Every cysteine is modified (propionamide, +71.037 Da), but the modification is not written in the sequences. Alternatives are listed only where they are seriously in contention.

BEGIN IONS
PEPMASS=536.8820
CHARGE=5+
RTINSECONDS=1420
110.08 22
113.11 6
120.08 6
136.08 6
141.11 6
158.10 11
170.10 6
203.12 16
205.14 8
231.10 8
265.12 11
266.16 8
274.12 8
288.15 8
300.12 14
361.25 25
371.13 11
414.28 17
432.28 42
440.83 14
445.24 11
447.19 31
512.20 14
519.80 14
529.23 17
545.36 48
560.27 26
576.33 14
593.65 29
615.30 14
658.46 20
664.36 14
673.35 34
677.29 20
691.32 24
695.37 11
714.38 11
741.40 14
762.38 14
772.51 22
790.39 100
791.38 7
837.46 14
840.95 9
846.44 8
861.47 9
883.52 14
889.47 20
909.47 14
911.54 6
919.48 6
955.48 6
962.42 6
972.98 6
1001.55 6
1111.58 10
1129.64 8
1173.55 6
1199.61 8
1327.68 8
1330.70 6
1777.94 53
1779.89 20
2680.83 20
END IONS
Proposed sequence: MVPSDFLIPAQSQHPIRDNLHHK
Confidence: probable, 90%
Elemental formula: C119H186N36O33S
Error: +1.2 ppm
Backbone bonds with an ion: 7 of 22
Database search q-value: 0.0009
Residues whose order the peaks leave open: M1-F6, A10-Q11, S12-H14, P15-I16, R17-K23
Fragment assignments:
Imm-F	120.08
internal PSDF	447.19
b6	677.29
y12++	741.40
b7	790.39
y14++	840.95
y15++	889.47
y7	919.48
y9	1129.64
b11	1199.61
y15	1777.94

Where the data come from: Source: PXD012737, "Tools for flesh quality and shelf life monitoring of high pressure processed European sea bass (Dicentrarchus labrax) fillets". Source organism: Dicentrarchus labrax. Recorded for this sample: run type: pooled QC. Digest: trypsin. Data were collected on TripleTOF 5600.